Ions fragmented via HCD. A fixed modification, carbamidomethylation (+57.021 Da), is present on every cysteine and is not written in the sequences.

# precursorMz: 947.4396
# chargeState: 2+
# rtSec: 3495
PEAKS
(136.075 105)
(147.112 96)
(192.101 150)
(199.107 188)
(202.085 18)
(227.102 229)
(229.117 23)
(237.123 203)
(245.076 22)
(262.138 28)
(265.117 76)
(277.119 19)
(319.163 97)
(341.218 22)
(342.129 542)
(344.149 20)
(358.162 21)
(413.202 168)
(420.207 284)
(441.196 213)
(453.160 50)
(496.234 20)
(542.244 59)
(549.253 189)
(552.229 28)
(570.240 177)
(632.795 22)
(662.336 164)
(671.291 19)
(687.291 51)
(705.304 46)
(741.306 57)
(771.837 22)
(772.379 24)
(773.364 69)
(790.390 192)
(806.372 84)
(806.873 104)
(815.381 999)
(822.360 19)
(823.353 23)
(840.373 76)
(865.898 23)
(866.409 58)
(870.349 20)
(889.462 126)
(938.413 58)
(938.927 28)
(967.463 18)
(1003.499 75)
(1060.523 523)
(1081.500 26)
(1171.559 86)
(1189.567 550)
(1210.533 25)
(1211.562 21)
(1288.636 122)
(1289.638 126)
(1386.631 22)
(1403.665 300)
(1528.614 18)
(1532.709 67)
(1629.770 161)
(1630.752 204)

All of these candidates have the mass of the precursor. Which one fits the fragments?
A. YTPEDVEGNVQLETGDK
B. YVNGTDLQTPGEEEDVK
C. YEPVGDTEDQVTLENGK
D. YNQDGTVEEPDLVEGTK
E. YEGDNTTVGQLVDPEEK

Chosen: A (YTPEDVEGNVQLETGDK). The counts of b and y ions that match are 19 for A, 2 for B, 3 for C, 2 for D and 2 for E.

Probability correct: 99%
What each peak is:
147.11,y1
262.14,y2
319.16,y3
420.21,y4
549.25,y5
662.34,y6
790.39,y7
889.46,y8
1003.50,y9
1060.52,y10
1189.57,y11
1288.64,y12
1403.67,y13
1532.71,y14
1629.77,y15
815.38,y15^2
865.90,y16^2
265.12,b2
705.30,b6
772.38,y7-H2O
773.36,y7-NH3
1171.56,y11-H2O
1386.63,y13-NH3
806.37,y15-H2O^2
806.87,y15-NH3^2
687.29,b6-H2O
237.12,a2
938.93,parent-NH3^2
199.11,int. TP
227.10,int. PE
229.12,int. VE
245.08,int. ED
341.22,int. VQL
342.13,int. PED
441.20,int. PEDV
570.24,int. PEDVE
136.08,Y immonium
1289.64,y12+i